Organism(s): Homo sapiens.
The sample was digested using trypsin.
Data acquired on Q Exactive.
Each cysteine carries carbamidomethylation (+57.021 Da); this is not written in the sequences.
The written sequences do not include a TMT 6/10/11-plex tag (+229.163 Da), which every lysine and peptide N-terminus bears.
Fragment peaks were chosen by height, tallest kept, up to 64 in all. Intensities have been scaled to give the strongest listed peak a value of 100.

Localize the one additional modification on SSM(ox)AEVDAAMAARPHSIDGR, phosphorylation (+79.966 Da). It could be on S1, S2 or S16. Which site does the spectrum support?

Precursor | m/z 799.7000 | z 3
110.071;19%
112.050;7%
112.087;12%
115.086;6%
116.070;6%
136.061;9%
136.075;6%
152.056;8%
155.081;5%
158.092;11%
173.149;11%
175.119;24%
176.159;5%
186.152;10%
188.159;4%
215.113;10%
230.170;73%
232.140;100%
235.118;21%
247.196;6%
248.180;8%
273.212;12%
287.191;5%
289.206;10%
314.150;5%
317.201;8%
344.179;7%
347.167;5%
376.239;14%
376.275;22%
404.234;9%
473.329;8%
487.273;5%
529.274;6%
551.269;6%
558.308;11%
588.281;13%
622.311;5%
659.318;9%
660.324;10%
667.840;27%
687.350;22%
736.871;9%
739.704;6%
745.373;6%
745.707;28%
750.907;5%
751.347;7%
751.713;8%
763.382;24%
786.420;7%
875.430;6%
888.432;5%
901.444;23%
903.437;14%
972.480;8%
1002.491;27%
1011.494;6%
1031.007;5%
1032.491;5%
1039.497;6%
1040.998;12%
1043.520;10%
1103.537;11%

Supporting ion data: b2 at 404.234, b3 at 551.269 and b5 at 751.347. Fit: S16, not S2. It is S16, and not S1, that fits b1 at 317.201, b2 at 404.234 and b5 at 751.347. The site is S16: SSM(ox)AEVDAAMAARPHS(ph)IDGR.

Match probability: 99%
Fragment matches: 175.119 y1, 232.140 y2, 347.167 y3, 317.201 b1, 404.234 b2, 551.269 b3, 622.311 b4, 751.347 b5, 158.092 y1-17, 215.113 y2-17, 529.274 y5-98, 763.382 y7-98, 667.840 y13-98^2+, 487.273 b3-64, 558.308 b4-64, 687.350 b5-64, 786.420 b6-64, 901.444 b7-64, 972.480 b8-64, 1043.520 b9-64, 289.206 a1, 376.239 a2, 110.071 imm H, 112.087 imm R-17, 230.170 tag ion